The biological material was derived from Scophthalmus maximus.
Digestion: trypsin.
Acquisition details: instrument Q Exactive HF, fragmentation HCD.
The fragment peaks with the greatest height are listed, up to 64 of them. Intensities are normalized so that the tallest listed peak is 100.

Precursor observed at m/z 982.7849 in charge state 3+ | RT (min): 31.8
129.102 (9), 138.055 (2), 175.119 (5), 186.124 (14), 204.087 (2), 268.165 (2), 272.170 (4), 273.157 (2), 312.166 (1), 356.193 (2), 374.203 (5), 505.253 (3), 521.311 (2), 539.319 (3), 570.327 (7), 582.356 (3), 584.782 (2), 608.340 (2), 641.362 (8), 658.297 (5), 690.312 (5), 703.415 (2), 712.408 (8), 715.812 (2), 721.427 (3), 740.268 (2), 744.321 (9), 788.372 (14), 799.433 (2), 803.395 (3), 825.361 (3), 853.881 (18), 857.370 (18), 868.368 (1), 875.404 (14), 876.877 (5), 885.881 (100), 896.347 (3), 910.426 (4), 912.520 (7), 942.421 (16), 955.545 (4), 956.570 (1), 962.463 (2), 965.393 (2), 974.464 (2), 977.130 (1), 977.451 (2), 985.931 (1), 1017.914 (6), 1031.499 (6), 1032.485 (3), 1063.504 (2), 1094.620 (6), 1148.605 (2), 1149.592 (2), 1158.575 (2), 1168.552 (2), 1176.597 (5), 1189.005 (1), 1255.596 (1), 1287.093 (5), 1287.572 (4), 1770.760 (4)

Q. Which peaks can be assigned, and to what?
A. 175.12 is y1 | 505.25 is y4 | 788.37 is y7 | 875.40 is y8 | 974.46 is y9 | 1031.50 is y10 | 1168.55 is y11 | 584.78 is y11 2+ | 658.30 is y12 2+ | 715.81 is y13 2+ | 744.32 is y14 2+ | 857.37 is y16 2+ | 1770.76 is y17 | 885.88 is y17 2+ | 942.42 is y18 2+ | 1017.91 is y19 2+ | 1189.01 is y23 2+ | 1287.09 is y25 2+ | 374.20 is b4 | 570.33 is b6 | 641.36 is b7 | 712.41 is b8 | 799.43 is b9 | 912.52 is b10 | 1063.50 is b11 | 1176.60 is b12 | 853.88 is y17-CH4SO 2+ | 876.88 is y17-H2O 2+ | 910.43 is y18-CH4SO 2+ | 356.19 is b4-H2O | 1158.58 is b12-H2O | 1148.61 is a12 | 186.12 is GK internal | 268.17 is PVA internal | 273.16 is SGK internal | 539.32 is PVAASL internal

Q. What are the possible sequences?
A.
* TSGKPVAASLC[+47.9847]IGPEGDM[+15.9949]HGVSPGEC[+57.0215]AVR | highly likely